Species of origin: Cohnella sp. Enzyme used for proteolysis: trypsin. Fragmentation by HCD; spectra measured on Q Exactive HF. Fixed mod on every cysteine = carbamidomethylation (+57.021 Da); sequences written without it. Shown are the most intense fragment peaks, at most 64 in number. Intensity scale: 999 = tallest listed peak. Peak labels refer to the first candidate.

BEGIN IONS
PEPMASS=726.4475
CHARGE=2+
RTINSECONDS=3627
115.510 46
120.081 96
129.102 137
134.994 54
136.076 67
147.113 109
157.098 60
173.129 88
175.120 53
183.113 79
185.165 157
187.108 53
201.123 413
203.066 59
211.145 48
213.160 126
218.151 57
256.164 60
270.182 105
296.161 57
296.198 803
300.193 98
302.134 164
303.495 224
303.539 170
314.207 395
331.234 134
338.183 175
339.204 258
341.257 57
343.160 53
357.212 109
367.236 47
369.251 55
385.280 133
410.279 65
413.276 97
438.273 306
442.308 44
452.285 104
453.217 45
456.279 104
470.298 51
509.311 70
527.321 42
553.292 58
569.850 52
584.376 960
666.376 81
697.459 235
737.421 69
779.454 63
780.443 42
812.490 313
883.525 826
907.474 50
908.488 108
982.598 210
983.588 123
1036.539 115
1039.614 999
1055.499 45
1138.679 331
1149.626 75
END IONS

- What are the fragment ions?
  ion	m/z
y1	147.113
y2	218.151
y3	331.234
y6	584.376
y7	697.459
y8	812.490
y9	883.525
y10	982.598
y11	1039.614
y12	1138.679
y12(2+)	569.850
b2	201.123
b3	314.207
b4	413.276
b5	470.298
y1-H2O	129.102
b2-H2O	183.113
b3-H2O	296.198
b5-H2O	452.285
b8-H2O	737.421
a2	173.129
a4	385.280
internal VG	157.098
internal IV-CO	185.165
internal IP	211.145
internal IV	213.160
internal VGV	256.164
internal IVG	270.182
internal SIV	300.193
internal GVAD	343.160
internal SIVG	357.212
internal IPGV	367.236
internal IVGV	369.251
internal PGVLA	438.273

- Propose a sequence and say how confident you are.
  ISIVGVADIPGVLAK, probability 99%

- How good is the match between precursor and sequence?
  The calculated m/z equals 726.4452; accordingly, the error equals +3.1 ppm.

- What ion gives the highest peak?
  What appears at m/z 1039.614 is y11, namely the last 11 residues (GVADIPGVLAK), charge 1+.

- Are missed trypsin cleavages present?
  None present.